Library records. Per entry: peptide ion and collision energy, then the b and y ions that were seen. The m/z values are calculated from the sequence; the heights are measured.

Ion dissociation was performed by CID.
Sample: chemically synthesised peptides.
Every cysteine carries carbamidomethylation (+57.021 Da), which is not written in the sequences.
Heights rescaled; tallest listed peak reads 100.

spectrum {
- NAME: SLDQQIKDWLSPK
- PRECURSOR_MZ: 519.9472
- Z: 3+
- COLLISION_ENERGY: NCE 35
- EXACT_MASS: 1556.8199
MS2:
> 147.113 | 1 = y1
> 166.102 | 1 = y3^2+
> 201.123 | 8 = b2
> 222.644 | 1 = y4^2+
> 244.166 | 1 = y2
> 315.684 | 1 = y5^2+
> 316.150 | 1 = b3
> 331.198 | 2 = y3
> 373.198 | 1 = y6^2+
> 407.227 | 1 = b7^2+
> 437.245 | 5 = y7^2+
> 444.209 | 2 = b4
> 444.282 | 2 = y4
> 464.740 | 1 = b8^2+
> 493.787 | 2 = y8^2+
> 557.780 | 2 = b9^2+
> 557.816 | 2 = y9^2+
> 572.267 | 1 = b5
> 614.322 | 1 = b10^2+
> 630.361 | 3 = y5
> 657.838 | 1 = b11^2+
> 679.359 | 100 = y11^2+
> 685.352 | 2 = b6
> 706.364 | 1 = b12^2+
> 735.901 | 4 = y12^2+
> 745.388 | 2 = y6
> 813.446 | 1 = b7
> 873.483 | 1 = y7
> 928.473 | 1 = b8
> 986.567 | 1 = y8
> 1114.553 | 1 = b9
> 1114.625 | 1 = y9
> 1227.637 | 1 = b10
}

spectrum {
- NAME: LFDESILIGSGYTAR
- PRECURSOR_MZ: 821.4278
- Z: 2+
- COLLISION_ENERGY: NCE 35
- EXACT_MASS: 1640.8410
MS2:
> 246.156 | 1 = y2
> 261.160 | 1 = b2
> 347.204 | 3 = y3
> 356.175 | 1 = y7^2+
> 376.187 | 4 = b3
> 412.717 | 1 = y8^2+
> 469.259 | 1 = y9^2+
> 505.229 | 4 = b4
> 510.267 | 4 = y4
> 567.289 | 12 = y5
> 569.317 | 1 = y11^2+
> 592.261 | 4 = b5
> 633.838 | 2 = y12^2+
> 654.321 | 16 = y6
> 691.352 | 6 = y13^2+
> 705.345 | 25 = b6
> 711.342 | 100 = y7
> 764.886 | 3 = y14^2+
> 818.429 | 1 = b7
> 824.426 | 1 = y8
> 931.513 | 38 = b8
> 937.510 | 85 = y9
> 988.535 | 6 = b9
> 1050.594 | 10 = y10
> 1075.567 | 5 = b10
> 1132.589 | 2 = b11
> 1137.626 | 8 = y11
> 1266.669 | 3 = y12
> 1295.652 | 2 = b12
> 1381.696 | 4 = y13
> 1396.699 | 1 = b13
> 1467.737 | 2 = b14
> 1528.764 | 1 = y14
}

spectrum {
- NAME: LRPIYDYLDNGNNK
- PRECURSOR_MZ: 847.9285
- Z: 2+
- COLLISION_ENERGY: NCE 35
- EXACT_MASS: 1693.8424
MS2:
> 261.156 | 2 = y2
> 270.192 | 7 = b2
> 367.245 | 1 = b3
> 375.199 | 2 = y3
> 432.220 | 5 = y4
> 461.245 | 1 = b7^2+
> 469.222 | 1 = y8^2+
> 480.329 | 5 = b4
> 517.787 | 1 = b8^2+
> 526.736 | 1 = y9^2+
> 546.263 | 46 = y5
> 575.301 | 1 = b9^2+
> 608.267 | 1 = y10^2+
> 632.322 | 1 = b10^2+
> 643.393 | 10 = b5
> 660.833 | 4 = b11^2+
> 661.290 | 13 = y6
> 664.810 | 1 = y11^2+
> 713.336 | 5 = y12^2+
> 717.854 | 2 = b12^2+
> 758.420 | 92 = b6
> 774.374 | 11 = y7
> 774.876 | 11 = b13^2+
> 791.386 | 3 = y13^2+
> 921.483 | 18 = b7
> 937.437 | 61 = y8
> 1034.567 | 32 = b8
> 1052.464 | 9 = y9
> 1149.594 | 100 = b9
> 1215.528 | 7 = y10
> 1263.637 | 16 = b10
> 1320.658 | 8 = b11
> 1328.612 | 1 = y11
> 1425.664 | 39 = y12
> 1434.701 | 14 = b12
> 1548.744 | 6 = b13
> 1581.766 | 1 = y13
}

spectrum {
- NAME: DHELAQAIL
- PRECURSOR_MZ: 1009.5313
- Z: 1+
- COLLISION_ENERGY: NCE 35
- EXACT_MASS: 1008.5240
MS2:
> 316.223 | 1 = y3
> 382.136 | 3 = b3
> 444.282 | 1 = y4
> 495.220 | 5 = b4
> 515.319 | 1 = y5
> 566.257 | 10 = b5
> 628.403 | 1 = y6
> 694.315 | 17 = b6
> 757.445 | 1 = y7
> 765.353 | 54 = b7
> 878.437 | 100 = b8
> 894.504 | 3 = y8
}

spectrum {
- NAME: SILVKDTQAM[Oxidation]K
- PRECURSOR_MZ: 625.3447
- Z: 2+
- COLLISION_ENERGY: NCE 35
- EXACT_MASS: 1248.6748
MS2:
> 201.123 | 9 = b2
> 294.148 | 3 = y2
> 297.649 | 1 = y5^2+
> 314.207 | 24 = b3
> 355.163 | 1 = y6^2+
> 365.185 | 4 = y3
> 379.226 | 1 = b7^2+
> 413.276 | 9 = b4
> 419.210 | 7 = y7^2+
> 468.745 | 12 = y8^2+
> 478.774 | 1 = b9^2+
> 493.244 | 16 = y4
> 525.287 | 53 = y9^2+
> 541.371 | 1 = b5
> 552.292 | 1 = b10^2+
> 581.829 | 1 = y10^2+
> 594.292 | 100 = y5
> 656.398 | 15 = b6
> 709.319 | 31 = y6
> 757.445 | 3 = b7
> 837.413 | 41 = y7
> 885.504 | 4 = b8
> 936.482 | 17 = y8
> 956.541 | 3 = b9
> 1049.566 | 9 = y9
> 1103.577 | 4 = b10
}

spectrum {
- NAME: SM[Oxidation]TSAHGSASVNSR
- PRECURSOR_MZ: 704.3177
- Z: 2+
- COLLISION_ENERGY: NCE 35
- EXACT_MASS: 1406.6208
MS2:
> 262.151 | 5 = y2
> 336.122 | 2 = b3
> 360.685 | 2 = y7^2+
> 376.194 | 8 = y3
> 457.726 | 33 = y9^2+
> 475.262 | 13 = y4
> 493.244 | 4 = y10^2+
> 494.192 | 3 = b5
> 562.294 | 8 = y5
> 587.284 | 27 = y12^2+
> 631.250 | 20 = b6
> 633.331 | 26 = y6
> 660.802 | 18 = y13^2+
> 688.272 | 45 = b7
> 720.363 | 13 = y7
> 775.304 | 9 = b8
> 777.385 | 100 = y8
> 846.341 | 5 = b9
> 914.444 | 66 = y9
> 933.373 | 8 = b10
> 985.481 | 25 = y10
> 1032.442 | 2 = b11
> 1072.513 | 7 = y11
> 1146.484 | 4 = b12
> 1173.561 | 5 = y12
}

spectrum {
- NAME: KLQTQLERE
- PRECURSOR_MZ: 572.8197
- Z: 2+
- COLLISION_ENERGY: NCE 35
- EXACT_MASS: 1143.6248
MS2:
> 236.150 | 1 = b4^2+
> 242.186 | 14 = b2
> 300.179 | 1 = b5^2+
> 304.162 | 10 = y2
> 370.245 | 4 = b3
> 388.201 | 1 = y6^2+
> 421.243 | 1 = b7^2+
> 433.204 | 8 = y3
> 452.230 | 7 = y7^2+
> 471.293 | 3 = b4
> 499.293 | 81 = b8^2+
> 508.772 | 27 = y8^2+
> 546.288 | 15 = y4
> 599.351 | 2 = b5
> 674.347 | 11 = y5
> 712.435 | 4 = b6
> 775.394 | 33 = y6
> 841.478 | 8 = b7
> 903.453 | 100 = y7
> 997.579 | 1 = b8
> 1016.537 | 50 = y8
}

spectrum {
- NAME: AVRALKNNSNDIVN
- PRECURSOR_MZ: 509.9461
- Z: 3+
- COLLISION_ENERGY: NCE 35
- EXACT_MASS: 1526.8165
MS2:
> 171.113 | 1 = b2
> 232.129 | 3 = y2
> 256.171 | 1 = b5^2+
> 320.219 | 1 = b6^2+
> 327.214 | 1 = b3
> 345.213 | 1 = y3
> 377.240 | 1 = b7^2+
> 398.251 | 1 = b4
> 434.262 | 1 = b8^2+
> 460.240 | 1 = y4
> 477.778 | 1 = b9^2+
> 534.799 | 1 = b10^2+
> 574.283 | 1 = y5
> 592.313 | 2 = b11^2+
> 601.312 | 1 = y11^2+
> 639.430 | 1 = b6
> 648.855 | 16 = b12^2+
> 661.315 | 1 = y6
> 679.363 | 1 = y12^2+
> 698.389 | 100 = b13^2+
> 753.473 | 1 = b7
> 775.358 | 1 = y7
> 867.516 | 1 = b8
> 889.401 | 1 = y8
> 954.548 | 1 = b9
> 1017.496 | 1 = y9
> 1068.591 | 1 = b10
}

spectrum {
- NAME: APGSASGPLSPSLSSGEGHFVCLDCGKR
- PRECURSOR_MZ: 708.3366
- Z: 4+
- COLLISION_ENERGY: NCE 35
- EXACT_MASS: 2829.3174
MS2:
> 212.436 | 1 = y5^3+
> 226.119 | 1 = b3
> 250.131 | 1 = y6^3+
> 260.637 | 1 = y4^2+
> 303.214 | 1 = y2
> 303.474 | 1 = y7^3+
> 313.151 | 4 = b4
> 318.150 | 1 = y5^2+
> 336.497 | 1 = y8^3+
> 360.235 | 2 = y3
> 374.692 | 1 = y6^2+
> 384.188 | 2 = b5
> 385.520 | 3 = y9^3+
> 431.206 | 1 = y10^3+
> 471.220 | 2 = b6
> 493.227 | 1 = y12^3+
> 504.242 | 2 = y8^2+
> 512.234 | 4 = y13^3+
> 520.266 | 4 = y4
> 528.241 | 6 = b7
> 541.245 | 6 = y14^3+
> 570.256 | 11 = y15^3+
> 577.776 | 4 = y9^2+
> 607.951 | 5 = y16^3+
> 625.294 | 2 = b8
> 635.293 | 3 = y5
> 636.961 | 5 = y17^3+
> 646.305 | 7 = y10^2+
> 669.312 | 58 = y18^3+
> 674.816 | 12 = y11^2+
> 698.323 | 18 = y19^3+
> 738.378 | 22 = b9
> 739.337 | 12 = y12^2+
> 748.377 | 3 = y6
> 767.848 | 64 = y13^2+
> 768.368 | 64 = y21^3+
> 787.376 | 15 = y22^3+
> 811.364 | 51 = y14^2+
> 816.386 | 23 = y23^3+
> 825.410 | 39 = b10
> 838.897 | 1 = b19^2+
> 840.065 | 13 = y24^3+
> 854.880 | 100 = y15^2+
> 869.076 | 2 = y25^3+
> 888.083 | 5 = y26^3+
> 908.408 | 2 = y7
> 911.422 | 27 = y16^2+
> 912.432 | 3 = b20^2+
> 922.463 | 1 = b11
> 954.938 | 18 = y17^2+
> 961.966 | 3 = b21^2+
> 1003.465 | 57 = y18^2+
> 1007.476 | 1 = y8
> 1009.495 | 10 = b12
> 1041.981 | 1 = b22^2+
> 1046.981 | 5 = y19^2+
> 1098.523 | 1 = b23^2+
> 1122.579 | 4 = b13
> 1152.049 | 3 = y21^2+
> 1154.545 | 1 = y9
> 1156.037 | 4 = b24^2+
> 1209.611 | 1 = b14
> 1291.603 | 1 = y10
> 1296.643 | 1 = b15
> 1353.664 | 1 = b16
> 1534.689 | 1 = y13
}

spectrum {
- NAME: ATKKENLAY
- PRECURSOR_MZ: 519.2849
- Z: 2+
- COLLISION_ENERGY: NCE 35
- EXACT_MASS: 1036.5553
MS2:
> 173.092 | 17 = b2
> 182.081 | 26 = y1
> 215.145 | 1 = b4^2+
> 253.118 | 25 = y2
> 279.666 | 1 = b5^2+
> 301.187 | 2 = b3
> 336.687 | 2 = b6^2+
> 366.202 | 2 = y3
> 369.195 | 1 = y6^2+
> 393.229 | 27 = b7^2+
> 428.748 | 100 = b8^2+
> 429.282 | 32 = b4
> 433.243 | 37 = y7^2+
> 480.245 | 10 = y4
> 483.766 | 23 = y8^2+
> 558.325 | 10 = b5
> 609.288 | 2 = y5
> 672.367 | 10 = b6
> 737.383 | 25 = y6
> 785.452 | 46 = b7
> 856.489 | 27 = b8
> 865.478 | 16 = y7
> 966.525 | 1 = y8
}

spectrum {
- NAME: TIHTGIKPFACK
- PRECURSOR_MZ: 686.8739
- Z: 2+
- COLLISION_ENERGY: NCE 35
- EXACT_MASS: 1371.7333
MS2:
> 215.139 | 1 = b2
> 307.143 | 6 = y2
> 312.179 | 1 = b6^2+
> 352.198 | 16 = b3
> 376.227 | 1 = b7^2+
> 378.181 | 3 = y3
> 432.244 | 2 = y7^2+
> 453.246 | 8 = b4
> 498.287 | 3 = b9^2+
> 510.267 | 6 = b5
> 511.279 | 7 = y9^2+
> 525.249 | 2 = y4
> 579.808 | 100 = y10^2+
> 613.821 | 12 = b11^2+
> 622.302 | 45 = y5
> 623.351 | 30 = b6
> 636.350 | 4 = y11^2+
> 750.397 | 18 = y6
> 751.446 | 15 = b7
> 848.499 | 1 = b8
> 863.481 | 7 = y7
> 920.502 | 32 = y8
> 995.567 | 4 = b9
> 1021.550 | 32 = y9
> 1066.604 | 8 = b10
> 1158.609 | 5 = y10
> 1226.635 | 8 = b11
}

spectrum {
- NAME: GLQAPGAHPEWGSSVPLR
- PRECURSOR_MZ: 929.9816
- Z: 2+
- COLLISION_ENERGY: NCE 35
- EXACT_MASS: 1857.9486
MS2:
> 288.203 | 1 = y2
> 299.171 | 4 = b3
> 370.208 | 3 = b4
> 385.256 | 13 = y3
> 415.219 | 1 = b9^2+
> 467.261 | 1 = b5
> 484.324 | 3 = y4
> 515.769 | 1 = y9^2+
> 524.283 | 1 = b6
> 564.296 | 1 = y10^2+
> 571.356 | 3 = y5
> 595.320 | 7 = b7
> 601.291 | 1 = b12^2+
> 632.825 | 3 = y11^2+
> 658.388 | 4 = y6
> 668.344 | 1 = y12^2+
> 688.323 | 2 = b14^2+
> 696.855 | 2 = y13^2+
> 715.410 | 15 = y7
> 732.379 | 42 = b8
> 745.381 | 100 = y14^2+
> 780.900 | 12 = y15^2+
> 786.384 | 1 = b16^2+
> 829.432 | 2 = b9
> 842.926 | 1 = b17^2+
> 844.929 | 4 = y16^2+
> 901.471 | 14 = y17^2+
> 901.489 | 14 = y8
> 958.474 | 6 = b10
> 1030.532 | 4 = y9
> 1127.584 | 90 = y10
> 1144.553 | 5 = b11
> 1201.575 | 1 = b12
> 1264.643 | 28 = y11
> 1288.607 | 1 = b13
> 1335.680 | 5 = y12
> 1375.639 | 2 = b14
> 1392.702 | 5 = y13
> 1474.707 | 9 = b15
> 1489.755 | 29 = y14
> 1560.792 | 3 = y15
> 1571.760 | 1 = b16
> 1684.844 | 2 = b17
> 1688.850 | 1 = y16
}

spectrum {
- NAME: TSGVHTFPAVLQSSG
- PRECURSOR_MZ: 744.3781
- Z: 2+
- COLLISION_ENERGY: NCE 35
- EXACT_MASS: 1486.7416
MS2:
> 246.108 | 1 = b3
> 250.103 | 4 = y3
> 345.177 | 1 = b4
> 365.680 | 1 = b7^2+
> 378.162 | 11 = y4
> 414.206 | 1 = b8^2+
> 449.725 | 1 = b9^2+
> 482.236 | 3 = b5
> 491.246 | 26 = y5
> 499.259 | 10 = b10^2+
> 555.801 | 27 = b11^2+
> 572.293 | 2 = y11^2+
> 583.283 | 5 = b6
> 590.314 | 8 = y6
> 619.830 | 30 = b12^2+
> 621.828 | 3 = y12^2+
> 650.338 | 8 = y13^2+
> 661.352 | 3 = y7
> 663.346 | 69 = b13^2+
> 706.862 | 22 = b14^2+
> 730.352 | 24 = b7
> 758.404 | 30 = y8
> 827.405 | 2 = b8
> 898.442 | 17 = b9
> 905.473 | 4 = y9
> 997.510 | 100 = b10
> 1006.520 | 2 = y10
> 1110.594 | 51 = b11
> 1143.579 | 3 = y11
> 1238.653 | 24 = b12
> 1242.648 | 1 = y12
> 1299.669 | 1 = y13
> 1325.685 | 1 = b13
> 1386.701 | 1 = y14
}